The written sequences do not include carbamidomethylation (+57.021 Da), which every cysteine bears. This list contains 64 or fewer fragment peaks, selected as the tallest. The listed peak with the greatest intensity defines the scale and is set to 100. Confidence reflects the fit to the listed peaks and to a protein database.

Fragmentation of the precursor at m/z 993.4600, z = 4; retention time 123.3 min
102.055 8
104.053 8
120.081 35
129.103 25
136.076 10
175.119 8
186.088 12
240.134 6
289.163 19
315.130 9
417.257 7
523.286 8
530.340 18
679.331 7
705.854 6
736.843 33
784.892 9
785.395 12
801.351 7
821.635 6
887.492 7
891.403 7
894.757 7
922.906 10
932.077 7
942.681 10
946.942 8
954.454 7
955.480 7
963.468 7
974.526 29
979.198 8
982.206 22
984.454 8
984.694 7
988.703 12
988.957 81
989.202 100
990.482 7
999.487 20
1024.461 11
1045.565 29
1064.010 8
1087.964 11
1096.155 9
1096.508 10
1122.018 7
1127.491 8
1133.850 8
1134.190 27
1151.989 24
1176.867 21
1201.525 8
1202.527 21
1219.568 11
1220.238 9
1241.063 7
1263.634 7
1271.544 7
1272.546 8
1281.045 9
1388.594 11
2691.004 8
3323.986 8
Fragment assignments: Imm-E (102.06), Imm-M (104.05), Imm-F (120.08), y1 (175.12), b2 (186.09), y2 (289.16), b3 (315.13), y3 (417.26), y9²⁺ (523.29), y4 (530.34), b11²⁺ (679.33), y12²⁺ (705.85), b12²⁺ (736.84), y14²⁺ (784.89), y14²⁺ M+1 (785.40), b20³⁺ (801.35), y7 (887.49), b15²⁺ (922.91), b24³⁺ (932.08), y32⁴⁺ (946.94), y17-H2O²⁺ (954.45), y17²⁺ (963.47), y8 (974.53), parent-H2O⁴⁺ (988.70), parent-NH3⁴⁺ (988.96), parent-NH3⁴⁺ M+1 (989.20), y18-NH3²⁺ (990.48), y9 (1045.57), b19²⁺ (1151.99), b20²⁺ (1201.53), y22-NH3²⁺ (1241.06), y11 (1263.63), b22-H2O²⁺ (1271.54), b24-H2O²⁺ (1388.59)
Candidate: NAEKELTDRNWDQEDEAEEVGTFSMASEEVLKNR at M+1, highly likely, 90%
Mods: none; Bond coverage: 18 of 33; Protein: Nuclear pore complex protein Nup50 (NUP50, Q9UKX7); Protein positions: 5-38; Species: Homo sapiens; Observed mass: 3969.811 Da (M+1 peak); Residues whose order the peaks leave open: N1-A2, K4-W11, Q13-D15, E16-A17, G21-T22, E28-V30

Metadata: Sample species: Homo sapiens. The sample: strain: K562; material: nuclear fraction; extract: total protein; method: nanoLC-MS/MS Q Exactive Plus, data-dependent. The proteins had been digested by trypsin. Tandem mass spectra were obtained by HCD.